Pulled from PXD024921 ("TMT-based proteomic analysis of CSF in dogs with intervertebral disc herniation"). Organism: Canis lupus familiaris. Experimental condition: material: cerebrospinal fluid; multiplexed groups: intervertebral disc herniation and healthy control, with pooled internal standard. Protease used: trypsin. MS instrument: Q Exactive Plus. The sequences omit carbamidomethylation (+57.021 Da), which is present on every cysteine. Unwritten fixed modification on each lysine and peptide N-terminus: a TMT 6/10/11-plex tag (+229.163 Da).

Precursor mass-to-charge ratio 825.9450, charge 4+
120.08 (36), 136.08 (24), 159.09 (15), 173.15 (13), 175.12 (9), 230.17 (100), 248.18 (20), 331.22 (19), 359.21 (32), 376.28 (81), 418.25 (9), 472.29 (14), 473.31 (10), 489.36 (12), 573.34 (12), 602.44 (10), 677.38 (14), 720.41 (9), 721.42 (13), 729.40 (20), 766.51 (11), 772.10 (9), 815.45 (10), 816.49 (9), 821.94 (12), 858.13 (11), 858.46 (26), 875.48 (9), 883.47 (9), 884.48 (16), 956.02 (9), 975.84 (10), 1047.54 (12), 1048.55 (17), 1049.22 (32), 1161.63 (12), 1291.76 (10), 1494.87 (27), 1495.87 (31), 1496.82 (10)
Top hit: TSPVDEEALREELVLVSERLEGEDK
How sure: 90%
Chemical formula: C136[13C]8H240N34[15N]2O51 | Matched intensity: 42% | Bonds covered: 7 of 24 | Neutral mass: 3299.751 Da
Fragment annotation: whole tag at 230.17, b1 at 331.22, y1 at 376.28, b2 at 418.25, y4 at 677.38, b5 at 729.40, y18^3 at 772.10, y20^3 at 858.13, y20^3 isotope at 858.46, b21^3 at 875.48, b15^2 at 956.02, b24^3 at 975.84